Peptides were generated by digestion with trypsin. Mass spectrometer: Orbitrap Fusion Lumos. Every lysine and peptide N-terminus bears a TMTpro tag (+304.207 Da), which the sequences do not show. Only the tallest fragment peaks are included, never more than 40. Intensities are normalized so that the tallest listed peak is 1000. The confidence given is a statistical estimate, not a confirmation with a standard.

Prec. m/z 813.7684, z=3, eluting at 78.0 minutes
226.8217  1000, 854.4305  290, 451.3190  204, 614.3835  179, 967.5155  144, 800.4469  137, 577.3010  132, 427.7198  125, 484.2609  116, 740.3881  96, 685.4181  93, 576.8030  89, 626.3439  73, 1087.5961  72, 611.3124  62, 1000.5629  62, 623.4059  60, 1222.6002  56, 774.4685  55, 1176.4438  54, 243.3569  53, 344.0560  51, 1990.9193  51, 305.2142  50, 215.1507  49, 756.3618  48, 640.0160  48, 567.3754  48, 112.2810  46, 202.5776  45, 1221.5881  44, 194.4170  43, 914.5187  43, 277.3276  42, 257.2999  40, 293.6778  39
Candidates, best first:
* SSFNNINASISSIN[Deamidated]AYK, probability 99%
Mods: deamidation on N14
Molecular formula: C95[13C]14H173N23[15N]4O35
Calculated mass: 2438.2938 Da
Error: -4.3 ppm
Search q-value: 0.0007
Neutral mass: 2438.283 Da
Marked peaks:
226.8217  1000 "?", 854.4305  290 "b5", 451.3190  204 "y1", 614.3835  179 "y2", 967.5155  144 "b6", 800.4469  137 "y4", 577.3010  132 "?", 427.7198  125 "?", 484.2609  116 "?", 740.3881  96 "b4", 685.4181  93 "y3", 576.8030  89 "?", 626.3439  73 "b3", 1087.5961  72 "y7", 611.3124  62 "?", 1000.5629  62 "y6", 623.4059  60 "?", 1222.6002  56 "b9-NH3", 774.4685  55 "?", 1176.4438  54 "?", 243.3569  53 "?", 344.0560  51 "?", 1990.9193  51 "?", 305.2142  50 "cleaved tag", 215.1507  49 "?", 756.3618  48 "?", 640.0160  48 "?", 567.3754  48 "?", 112.2810  46 "?", 202.5776  45 "?", 1221.5881  44 "?", 194.4170  43 "?", 914.5187  43 "?", 277.3276  42 "?", 257.2999  40 "?", 293.6778  39 "?"